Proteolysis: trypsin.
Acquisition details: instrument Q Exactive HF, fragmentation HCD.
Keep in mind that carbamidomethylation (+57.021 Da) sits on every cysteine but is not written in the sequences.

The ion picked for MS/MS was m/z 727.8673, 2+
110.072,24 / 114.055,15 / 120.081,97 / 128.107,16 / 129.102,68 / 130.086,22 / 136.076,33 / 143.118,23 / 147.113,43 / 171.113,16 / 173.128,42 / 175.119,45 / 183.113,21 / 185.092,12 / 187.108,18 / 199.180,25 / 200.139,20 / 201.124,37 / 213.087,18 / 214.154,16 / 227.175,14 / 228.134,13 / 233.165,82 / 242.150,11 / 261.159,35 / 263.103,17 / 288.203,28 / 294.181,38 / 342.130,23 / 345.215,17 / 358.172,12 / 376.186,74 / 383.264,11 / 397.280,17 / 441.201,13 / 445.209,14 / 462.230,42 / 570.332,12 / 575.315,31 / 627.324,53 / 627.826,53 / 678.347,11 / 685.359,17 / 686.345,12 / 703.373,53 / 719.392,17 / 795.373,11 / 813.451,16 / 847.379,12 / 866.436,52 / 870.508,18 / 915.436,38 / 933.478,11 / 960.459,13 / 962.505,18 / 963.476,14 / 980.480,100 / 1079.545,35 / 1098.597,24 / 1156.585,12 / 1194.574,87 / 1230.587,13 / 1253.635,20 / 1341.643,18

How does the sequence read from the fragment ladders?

The precursor at m/z 727.8673, charge 2+, has a neutral mass of 1453.720 Da.

From a start of water plus a proton (19.018), the y ions read from the C-terminal end:
y1 175.119: +156.101 = R
y 462.230: +287.111 = possibly T + W
y 575.315: +113.085 = L/I
y 703.373: +128.058 = Q
y 866.436: +163.063 = Y
y 980.480: +114.044 = N
y 1079.545: +99.065 = V
y 1194.574: +115.029 = D
y 1341.643: +147.069 = F
Step from the final y ion to the whole peptide (MH+): 113.08 = L/I

Starting from a proton (1.007), the b series reads from the N-terminus:
b2 261.159: +260.152 = possibly F + L/I
b3 376.186: +115.027 = D

The steps fix LFDVNYQL[287.111 Da]R, where a mass stands for residues that they leave open. Any L could be I.

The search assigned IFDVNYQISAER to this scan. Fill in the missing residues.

287.111 Da is SAE, whose residues add up to 287.112.
The peptide's calculated mass is 1453.720 Da.

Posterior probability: 99%
Fragment assignments: y1 +R (175.119) | y4 +SAE (462.230) | y5 +I (575.315) | y6 +Q (703.373) | y7 +Y (866.436) | y8 +N (980.480) | y9 +V (1079.545) | y10 +D (1194.574) | y11 +F (1341.643) | b2 +IF (261.159) | b3 +D (376.186) | y4-17 (445.209) | y6-18 (685.359) | y6-17 (686.345) | b3-18 (358.172) | a2 (233.165) | int IS-28 (173.128) | int IS-18 (183.113) | int IS (201.124) | int QI-28 (214.154) | int QI (242.150) | int FD (263.103) | immonium F (120.081) | immonium Y (136.076)